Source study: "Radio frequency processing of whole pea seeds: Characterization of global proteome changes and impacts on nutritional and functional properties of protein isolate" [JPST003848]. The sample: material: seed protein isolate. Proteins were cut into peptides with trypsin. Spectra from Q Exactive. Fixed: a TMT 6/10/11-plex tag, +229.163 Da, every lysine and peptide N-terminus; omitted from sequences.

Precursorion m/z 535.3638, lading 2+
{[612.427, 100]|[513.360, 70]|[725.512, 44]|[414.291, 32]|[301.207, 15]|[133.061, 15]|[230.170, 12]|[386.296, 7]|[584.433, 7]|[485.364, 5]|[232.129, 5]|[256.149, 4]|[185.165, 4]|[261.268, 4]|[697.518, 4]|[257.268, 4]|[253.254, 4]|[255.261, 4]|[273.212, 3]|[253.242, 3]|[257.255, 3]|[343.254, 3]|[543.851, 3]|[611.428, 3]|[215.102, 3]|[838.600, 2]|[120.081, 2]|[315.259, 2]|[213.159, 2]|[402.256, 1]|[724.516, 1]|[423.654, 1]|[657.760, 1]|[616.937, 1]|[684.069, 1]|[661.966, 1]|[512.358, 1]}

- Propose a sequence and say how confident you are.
  AIVVLLVN
ID confidence: confident, 99%

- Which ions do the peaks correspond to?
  {"b4": 612.43, "b3": 513.36, "b5": 725.51, "b2": 414.29, "b1": 301.21, "y1": 133.06, "intact tag": 230.17, "a2": 386.30, "a4": 584.43, "a3": 485.36, "y2": 232.13, "internal-IV-CO": 185.17, "a5": 697.52, "a1": 273.21, "y2-NH3": 215.10, "b6": 838.60, "internal-IV": 213.16}

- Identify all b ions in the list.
  b1, b2, b3, b4, b5 and b6.

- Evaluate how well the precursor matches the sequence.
  Compared with the calculated m/z (535.3628), the error amounts to +1.9 ppm.

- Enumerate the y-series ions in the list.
  y1 and y2.

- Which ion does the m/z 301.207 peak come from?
  m/z 301.207 is labelled b1, which refers to the first residue (A), charge 1+.